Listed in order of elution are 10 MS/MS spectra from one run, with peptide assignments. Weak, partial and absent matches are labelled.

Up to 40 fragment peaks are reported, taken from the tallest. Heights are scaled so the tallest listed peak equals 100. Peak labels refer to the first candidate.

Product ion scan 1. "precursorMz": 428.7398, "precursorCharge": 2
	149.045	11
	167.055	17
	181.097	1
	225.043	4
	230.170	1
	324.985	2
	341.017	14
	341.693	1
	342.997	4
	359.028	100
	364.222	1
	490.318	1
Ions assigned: nothing assigned
Rank 1: not identified

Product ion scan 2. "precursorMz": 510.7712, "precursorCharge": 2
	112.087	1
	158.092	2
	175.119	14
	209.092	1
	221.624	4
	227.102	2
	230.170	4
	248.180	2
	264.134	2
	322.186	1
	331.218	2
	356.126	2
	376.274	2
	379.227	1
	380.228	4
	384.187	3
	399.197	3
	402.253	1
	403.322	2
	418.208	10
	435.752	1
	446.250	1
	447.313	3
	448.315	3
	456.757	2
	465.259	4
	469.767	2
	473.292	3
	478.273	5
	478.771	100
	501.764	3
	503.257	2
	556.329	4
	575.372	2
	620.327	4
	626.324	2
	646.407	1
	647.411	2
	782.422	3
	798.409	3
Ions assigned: 175.119 y1 +R; 331.218 b1 +[+229.1629]-T; 402.253 b2 +A; 473.292 b3 +A; 620.327 b4 +M[+15.9949]; 158.092 y1-NH3; 384.187 y3-NH3; 626.324 y6-CH4SO; 556.329 b4-CH4SO; 782.422 b6-CH4SO; 478.771 precursor-CH4SO++; 501.764 precursor-H2O++; 112.087 Imm-R-NH3; 230.170 cleaved tag
Rank 1: [+229.1629]-TAAM[+15.9949]PER
Match probability: 80%

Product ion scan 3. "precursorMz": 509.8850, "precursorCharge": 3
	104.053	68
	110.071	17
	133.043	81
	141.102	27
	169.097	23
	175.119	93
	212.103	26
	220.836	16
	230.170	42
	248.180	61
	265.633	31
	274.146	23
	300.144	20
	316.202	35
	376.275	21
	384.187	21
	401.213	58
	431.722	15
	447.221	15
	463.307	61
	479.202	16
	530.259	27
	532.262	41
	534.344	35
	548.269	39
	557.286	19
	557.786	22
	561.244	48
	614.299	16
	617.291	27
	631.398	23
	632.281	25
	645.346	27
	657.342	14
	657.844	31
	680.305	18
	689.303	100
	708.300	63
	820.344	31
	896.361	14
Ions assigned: 175.119 y1 +R; 401.213 y3 +PE; 561.244 y4 +C[+57.0215]; 632.281 y5 +A; 689.303 y6 +G; 820.344 y7 +M; 447.221 b2 +[+229.1629]-C[+57.0215]G; 548.269 b3 +T; 708.300 b4 +C[+57.0215]; 896.361 b6 +MG; 384.187 y3-NH3; 530.259 b3-H2O; 680.305 a4; 104.053 Imm-M; 133.043 Imm-C(cam); 230.170 cleaved tag
Rank 1: [+229.1629]-C[+57.0215]GTC[+57.0215]MGAC[+57.0215]PER
Match probability: 99%
PTMs: a TMT 6/10/11-plex tag on the N-terminus, carbamidomethylation on C1, carbamidomethylation on C4 and carbamidomethylation on C8
Bonds covered: 8 of 10
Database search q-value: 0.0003

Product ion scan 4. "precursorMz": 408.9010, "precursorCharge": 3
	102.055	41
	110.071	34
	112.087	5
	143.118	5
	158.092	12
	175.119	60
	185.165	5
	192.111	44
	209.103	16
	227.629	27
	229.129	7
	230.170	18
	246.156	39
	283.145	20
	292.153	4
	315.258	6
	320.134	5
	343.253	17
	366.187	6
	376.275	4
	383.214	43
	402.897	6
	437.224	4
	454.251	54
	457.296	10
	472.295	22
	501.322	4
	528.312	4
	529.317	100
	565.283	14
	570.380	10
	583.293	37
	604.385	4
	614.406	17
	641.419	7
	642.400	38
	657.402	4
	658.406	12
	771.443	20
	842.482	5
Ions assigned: 175.119 y1 +R; 246.156 y2 +A; 383.214 y3 +H; 192.111 y3++; 454.251 y4 +A; 227.629 y4++; 583.293 y5 +E; 292.153 y5++; 343.253 b1 +[+229.1629]-L; 472.295 b2 +E; 529.317 b3 +G; 642.400 b4 +L; 771.443 b5 +E; 842.482 b6 +A; 158.092 y1-NH3; 229.129 y2-NH3; 366.187 y3-NH3; 437.224 y4-NH3; 565.283 y5-H2O; 283.145 y5-H2O++; 315.258 a1; 501.322 a3; 614.406 a4; 402.897 precursor-H2O+++; 209.103 internal AH; 102.055 Imm-E; 110.071 Imm-H; 112.087 Imm-R-NH3; 230.170 cleaved tag
Rank 1: [+229.1629]-LEGLEAHAR
Match probability: 99%
PTMs: a TMT 6/10/11-plex tag on the N-terminus
Bonds covered: 8 of 8
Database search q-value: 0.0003

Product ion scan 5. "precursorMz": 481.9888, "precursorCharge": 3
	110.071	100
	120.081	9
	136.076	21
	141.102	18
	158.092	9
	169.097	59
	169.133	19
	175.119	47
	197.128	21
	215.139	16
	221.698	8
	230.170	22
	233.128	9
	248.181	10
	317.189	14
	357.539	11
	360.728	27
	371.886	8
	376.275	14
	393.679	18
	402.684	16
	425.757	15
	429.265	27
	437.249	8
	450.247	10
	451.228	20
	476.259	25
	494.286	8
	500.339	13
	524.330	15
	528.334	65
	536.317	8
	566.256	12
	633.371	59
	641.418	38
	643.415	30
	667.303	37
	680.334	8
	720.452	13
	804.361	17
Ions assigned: nothing assigned
Rank 1: none found

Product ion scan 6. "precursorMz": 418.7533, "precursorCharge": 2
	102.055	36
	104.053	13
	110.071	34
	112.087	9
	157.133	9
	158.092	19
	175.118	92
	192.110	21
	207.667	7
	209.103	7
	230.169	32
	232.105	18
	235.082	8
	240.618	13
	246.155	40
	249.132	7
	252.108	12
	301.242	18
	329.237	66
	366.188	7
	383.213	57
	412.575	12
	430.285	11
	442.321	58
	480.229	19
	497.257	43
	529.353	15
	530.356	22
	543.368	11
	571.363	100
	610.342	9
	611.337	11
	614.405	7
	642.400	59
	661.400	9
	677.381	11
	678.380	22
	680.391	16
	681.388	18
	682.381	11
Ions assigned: nothing assigned
Rank 1: not identified
Some peaks fit a peptide that may have been co-isolated: [+229.1629]-VIEALNHAR (3+), giving 175.118 y1; 246.155 y2; 383.213 y3; 442.321 b2; 497.257 y4; 571.363 b3; 610.342 y5; 642.400 b4

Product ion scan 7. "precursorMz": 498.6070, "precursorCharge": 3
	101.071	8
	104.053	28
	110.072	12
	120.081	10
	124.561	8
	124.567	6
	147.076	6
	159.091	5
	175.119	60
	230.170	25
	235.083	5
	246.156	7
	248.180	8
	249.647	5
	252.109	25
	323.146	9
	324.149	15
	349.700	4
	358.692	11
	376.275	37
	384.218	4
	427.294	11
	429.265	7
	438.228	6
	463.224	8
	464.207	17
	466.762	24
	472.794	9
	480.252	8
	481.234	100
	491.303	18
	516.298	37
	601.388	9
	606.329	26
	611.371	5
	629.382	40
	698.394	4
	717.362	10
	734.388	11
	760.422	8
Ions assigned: 376.275 y1 +K[+229.1629]; 491.303 y2 +D; 246.156 y2++; 606.329 y3 +D; 734.388 y4 +Q; 429.265 b2 +[+229.1629]-AQ; 516.298 b3 +S; 629.382 b4 +L; 760.422 b5 +M; 717.362 y4-NH3; 358.692 y4-H2O++; 611.371 b4-H2O; 601.388 a4; 101.071 Imm-Q; 104.053 Imm-M; 230.170 cleaved tag
Rank 1: [+229.1629]-AQSLMQDDK[+229.1629]
Match probability: 99%
PTMs: a TMT 6/10/11-plex tag on the N-terminus and a TMT 6/10/11-plex tag on K9
Bonds covered: 7 of 8
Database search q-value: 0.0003

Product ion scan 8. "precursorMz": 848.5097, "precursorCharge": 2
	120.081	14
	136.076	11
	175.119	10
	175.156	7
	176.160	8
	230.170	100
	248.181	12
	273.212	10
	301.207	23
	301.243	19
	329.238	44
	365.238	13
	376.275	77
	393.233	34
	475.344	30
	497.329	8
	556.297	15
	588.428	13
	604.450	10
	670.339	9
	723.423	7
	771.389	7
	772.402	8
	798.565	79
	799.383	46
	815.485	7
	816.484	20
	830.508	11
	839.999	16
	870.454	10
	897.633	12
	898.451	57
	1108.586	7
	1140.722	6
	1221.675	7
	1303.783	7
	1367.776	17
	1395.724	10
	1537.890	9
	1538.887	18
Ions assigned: 376.275 y1 +K[+229.1629]; 1367.776 y10; 329.238 b1 +[+229.1629]-V; 497.329 b3 +PA; 772.402 y4-NH3; 301.243 a1; 839.999 precursor-NH3++; 136.076 Imm-Y; 230.170 cleaved tag
Rank 1: [+229.1629]-VPAPSLLYYSK[+229.1629]
Match probability: 40%

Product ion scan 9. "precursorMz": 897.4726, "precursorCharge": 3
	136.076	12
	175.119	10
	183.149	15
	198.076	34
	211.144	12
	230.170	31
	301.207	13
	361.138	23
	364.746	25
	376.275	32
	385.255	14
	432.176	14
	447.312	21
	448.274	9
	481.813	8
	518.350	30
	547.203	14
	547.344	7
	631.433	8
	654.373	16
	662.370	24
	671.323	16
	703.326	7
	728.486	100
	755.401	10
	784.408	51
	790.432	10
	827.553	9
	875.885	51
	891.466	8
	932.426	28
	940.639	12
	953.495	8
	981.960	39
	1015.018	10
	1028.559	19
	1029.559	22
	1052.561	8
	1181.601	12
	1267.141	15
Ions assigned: nothing assigned
Rank 1: unidentified

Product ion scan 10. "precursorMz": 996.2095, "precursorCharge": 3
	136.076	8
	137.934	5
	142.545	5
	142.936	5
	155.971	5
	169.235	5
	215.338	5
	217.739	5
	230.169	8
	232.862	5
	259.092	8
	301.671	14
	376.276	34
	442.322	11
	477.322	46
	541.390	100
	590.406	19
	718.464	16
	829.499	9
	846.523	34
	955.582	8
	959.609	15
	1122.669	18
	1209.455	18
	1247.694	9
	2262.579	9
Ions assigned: nothing assigned
Rank 1: no confident match

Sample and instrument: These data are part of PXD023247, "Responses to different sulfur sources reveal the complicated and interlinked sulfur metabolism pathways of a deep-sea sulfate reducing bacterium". The sample was sourced from Oceanidesulfovibrio marinus. Sample details: run type: fraction series; strain: CS1; material: cells. Protease used: trypsin. Data were collected with HCD fragmentation on Q Exactive Plus.